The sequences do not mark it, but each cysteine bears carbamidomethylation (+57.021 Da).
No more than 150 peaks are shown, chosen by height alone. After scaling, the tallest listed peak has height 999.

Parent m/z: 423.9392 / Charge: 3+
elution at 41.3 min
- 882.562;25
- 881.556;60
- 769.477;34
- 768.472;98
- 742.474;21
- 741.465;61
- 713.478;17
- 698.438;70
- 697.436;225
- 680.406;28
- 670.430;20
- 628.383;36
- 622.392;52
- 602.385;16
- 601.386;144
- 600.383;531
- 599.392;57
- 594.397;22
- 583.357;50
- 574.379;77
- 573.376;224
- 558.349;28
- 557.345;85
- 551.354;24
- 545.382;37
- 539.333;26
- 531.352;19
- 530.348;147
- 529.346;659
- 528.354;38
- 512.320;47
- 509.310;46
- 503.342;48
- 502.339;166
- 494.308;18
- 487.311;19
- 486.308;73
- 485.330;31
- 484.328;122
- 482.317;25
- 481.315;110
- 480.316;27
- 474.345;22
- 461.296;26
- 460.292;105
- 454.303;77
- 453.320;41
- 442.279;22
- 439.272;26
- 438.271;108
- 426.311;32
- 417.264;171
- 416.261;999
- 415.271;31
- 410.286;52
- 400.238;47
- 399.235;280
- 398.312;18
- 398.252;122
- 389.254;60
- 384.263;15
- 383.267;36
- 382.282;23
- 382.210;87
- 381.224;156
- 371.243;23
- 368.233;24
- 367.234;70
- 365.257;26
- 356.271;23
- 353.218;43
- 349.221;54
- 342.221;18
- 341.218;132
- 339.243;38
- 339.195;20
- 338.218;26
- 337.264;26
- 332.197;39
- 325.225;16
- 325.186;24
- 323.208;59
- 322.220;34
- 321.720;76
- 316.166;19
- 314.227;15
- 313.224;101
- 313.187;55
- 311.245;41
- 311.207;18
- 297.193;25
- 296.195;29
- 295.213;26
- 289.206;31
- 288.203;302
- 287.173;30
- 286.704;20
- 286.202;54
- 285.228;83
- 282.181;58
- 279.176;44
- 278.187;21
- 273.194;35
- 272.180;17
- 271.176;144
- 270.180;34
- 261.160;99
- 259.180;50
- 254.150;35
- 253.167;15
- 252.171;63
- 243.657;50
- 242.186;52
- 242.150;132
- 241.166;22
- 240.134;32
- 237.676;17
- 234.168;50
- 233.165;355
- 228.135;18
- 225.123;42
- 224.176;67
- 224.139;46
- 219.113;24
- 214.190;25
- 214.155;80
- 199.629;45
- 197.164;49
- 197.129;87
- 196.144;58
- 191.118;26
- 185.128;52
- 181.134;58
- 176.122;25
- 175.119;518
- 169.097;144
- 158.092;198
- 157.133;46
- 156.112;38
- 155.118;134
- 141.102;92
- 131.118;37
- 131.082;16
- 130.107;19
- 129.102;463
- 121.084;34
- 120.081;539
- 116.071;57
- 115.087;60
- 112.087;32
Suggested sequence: FIKIAPAIQLR
Reliability: 0.99
Molecular formula: C61H104N16O13; Error: -0.9 ppm; Share of listed intensity explained: 65%; Cleavages seen: 9 of 10; Measured neutral mass: 1268.796 Da
What each peak is: 112.087 Imm-R-NH3 | 120.081 Imm-F | 121.084 Imm-F+i | 141.102 int AP-CO | 157.133 int IA-CO | 158.092 y1-NH3 | 169.097 int AP | 175.119 y1 | 176.122 y1+i | 185.128 int IA | 214.155 int IQ-CO | 214.190 int IK-CO | 233.165 a2 | 234.168 a2+i | 240.134 int APA | 242.150 int IQ | 242.186 int IK | 261.160 b2 | 271.176 y2-NH3 | 272.180 y2-NH3+i | 278.187 b5-H2O²⁺ | 282.181 int IAP | 288.203 y2 | 289.206 y2+i | 313.187 int AIQ | 313.224 int KIA | 314.227 int KIA+i | 349.221 y6²⁺ | 353.218 int IAPA | 389.254 b3 | 398.252 y3-H2O | 399.235 y3-NH3 | 400.238 y3-NH3+i | 416.261 y3 | 417.264 y3+i | 426.311 int IKIA | 474.345 a4 | 484.328 b4-H2O | 485.330 b4-H2O+i | 502.339 b4 | 503.342 b4+i | 512.320 y4-NH3 | 529.346 y4 | 530.348 y4+i | 531.352 y4+2i | 545.382 a5 | 573.376 b5 | 574.379 b5+i | 583.357 y5-NH3 | 600.383 y5 | 601.386 y5+i | 602.385 y5+2i | 670.430 b6 | 680.406 y6-NH3 | 697.436 y6 | 698.438 y6+i | 741.465 b7 | 742.474 b7+i | 768.472 y7 | 769.477 y7+i | 881.556 y8 | 882.562 y8+i

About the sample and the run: Tandem mass spectra were obtained by HCD. Source: synthetic peptides.